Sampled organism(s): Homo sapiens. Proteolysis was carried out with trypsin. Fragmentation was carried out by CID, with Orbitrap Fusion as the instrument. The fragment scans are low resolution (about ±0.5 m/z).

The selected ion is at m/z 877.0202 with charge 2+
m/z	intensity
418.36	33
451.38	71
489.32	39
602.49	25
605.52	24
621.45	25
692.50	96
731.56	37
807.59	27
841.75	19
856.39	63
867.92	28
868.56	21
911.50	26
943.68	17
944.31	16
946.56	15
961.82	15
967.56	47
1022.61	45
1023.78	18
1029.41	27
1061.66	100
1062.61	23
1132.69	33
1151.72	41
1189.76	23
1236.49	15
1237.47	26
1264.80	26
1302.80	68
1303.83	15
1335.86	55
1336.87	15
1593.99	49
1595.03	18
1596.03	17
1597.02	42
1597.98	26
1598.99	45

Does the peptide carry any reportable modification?
Yes, the peptide carries a TMTpro tag on the N-terminus and a TMTpro tag on K11.

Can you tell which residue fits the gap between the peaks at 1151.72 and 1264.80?
Peak-to-peak difference 113.08; matches leucine or isoleucine (L/I), residue mass 113.08.

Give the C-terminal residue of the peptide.
Lysine [K].

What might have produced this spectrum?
{"(tmtpro)-LAIESQDAGIK(tmtpro)": 0.99}

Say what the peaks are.
mz,ion
1061.66,b7
692.50,y4
451.38,y1
1302.80,b10
1335.86,y10
1022.61,y7
1151.72,y8
489.32,b2
731.56,b4
1132.69,b8
418.36,b1
867.92,precursor-H2O^2
807.59,y5
1264.80,y9
621.45,y3
602.49,b3
1189.76,b9
1062.61,b7 13C
1023.78,y7 13C
1303.83,b10 13C
946.56,b6
1336.87,y10 13C

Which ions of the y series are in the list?
y1, y3, y4, y5, y7, y8, y9 and y10.

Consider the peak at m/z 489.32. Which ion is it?
The ion b2 accounts for m/z 489.32: the first 2 residues (LA), charge 1+.

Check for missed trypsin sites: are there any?
Count: 0.

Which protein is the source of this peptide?
Synaptosomal-associated protein 23 (SNAP23, O00161), residues 30 to 40.